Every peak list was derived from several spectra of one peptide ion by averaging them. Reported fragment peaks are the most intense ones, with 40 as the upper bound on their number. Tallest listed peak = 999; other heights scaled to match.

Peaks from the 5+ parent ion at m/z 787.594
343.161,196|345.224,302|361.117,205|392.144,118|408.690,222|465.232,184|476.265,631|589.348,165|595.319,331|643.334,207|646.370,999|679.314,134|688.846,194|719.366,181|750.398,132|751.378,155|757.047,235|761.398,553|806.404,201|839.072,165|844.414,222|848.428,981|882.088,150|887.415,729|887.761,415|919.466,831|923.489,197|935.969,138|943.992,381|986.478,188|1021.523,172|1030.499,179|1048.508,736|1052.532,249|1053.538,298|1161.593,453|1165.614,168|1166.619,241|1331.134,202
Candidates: {"AHGGENIHIISKIENQEGLNNFDEILEASDGIMVAR": "99%"}
Modifications: none | Chemical formula: C168H269N49O58S | Calculated monoisotopic mass: 3932.9327 Da | Backbone bonds with an ion: 16 of 35 | From protein: Pyruvate kinase I (pykF, P0AD61) | Position in protein: 209-244 | Residues the ladder does not order: A1-I7, I10-E14, N15-E17, G18-N21, F22-D23, E24-I25, V34-R36
Annotated peaks:
y3: 345.224
int. FDE: 392.144
b8^2+: 408.690
b9^2+: 465.232
y4: 476.265
y5: 589.348
y6: 646.370
b7: 679.314
b14^2+: 750.398
b21^3+: 757.047
y7: 761.398
b23^3+: 844.414
y8: 848.428
y9: 919.466
b17^2+: 935.969
y10-H2O: 1030.499
y10: 1048.508
y11: 1161.593

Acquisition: Taxonomy: Escherichia coli. For these spectra the fragmentation method was HCD.